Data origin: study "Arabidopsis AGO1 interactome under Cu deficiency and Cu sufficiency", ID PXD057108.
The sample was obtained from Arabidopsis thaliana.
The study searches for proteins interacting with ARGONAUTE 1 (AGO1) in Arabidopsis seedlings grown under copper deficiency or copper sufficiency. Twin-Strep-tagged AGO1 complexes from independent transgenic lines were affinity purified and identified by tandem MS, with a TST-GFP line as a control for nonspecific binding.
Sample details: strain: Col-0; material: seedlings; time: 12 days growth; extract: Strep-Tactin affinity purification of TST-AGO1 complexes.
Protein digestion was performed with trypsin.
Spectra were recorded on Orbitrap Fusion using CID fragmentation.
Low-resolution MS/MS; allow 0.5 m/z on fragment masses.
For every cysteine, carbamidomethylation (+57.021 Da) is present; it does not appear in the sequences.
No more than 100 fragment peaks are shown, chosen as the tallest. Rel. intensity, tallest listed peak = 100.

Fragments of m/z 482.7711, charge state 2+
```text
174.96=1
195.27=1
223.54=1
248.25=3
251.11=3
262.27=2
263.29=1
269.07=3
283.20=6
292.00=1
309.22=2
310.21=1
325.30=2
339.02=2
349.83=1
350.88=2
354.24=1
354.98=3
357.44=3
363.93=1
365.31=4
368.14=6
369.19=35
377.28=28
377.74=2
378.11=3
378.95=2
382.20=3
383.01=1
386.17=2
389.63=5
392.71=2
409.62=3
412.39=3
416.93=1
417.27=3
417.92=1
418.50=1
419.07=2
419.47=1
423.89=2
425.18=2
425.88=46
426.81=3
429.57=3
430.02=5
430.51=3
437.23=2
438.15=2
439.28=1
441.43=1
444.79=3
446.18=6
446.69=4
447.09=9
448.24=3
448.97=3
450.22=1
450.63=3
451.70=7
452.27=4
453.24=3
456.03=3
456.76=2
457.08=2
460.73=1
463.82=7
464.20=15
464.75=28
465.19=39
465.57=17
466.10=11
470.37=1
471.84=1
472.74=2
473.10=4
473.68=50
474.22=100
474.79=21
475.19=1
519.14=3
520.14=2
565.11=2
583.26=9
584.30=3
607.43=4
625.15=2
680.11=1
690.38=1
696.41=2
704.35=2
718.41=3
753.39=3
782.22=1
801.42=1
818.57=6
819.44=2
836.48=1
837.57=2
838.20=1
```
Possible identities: {"NPGIHGNKK": 0.99}
Theoretical neutral mass: 963.5250 Da
Backbone bonds with an ion: 5 of 8
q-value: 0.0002
Neutral mass: 963.528 Da
Fragment annotation:
mz,ion
583.26,y5
696.41,y6
753.39,y7
377.28,y7(2+)
425.88,y8(2+)
269.07,b3
382.20,b4
818.57,b8
251.11,b3-H2O
365.31,b4-NH3
474.22,p-H2O(2+)
383.01,b4+i
584.30,y5+i
819.44,b8+i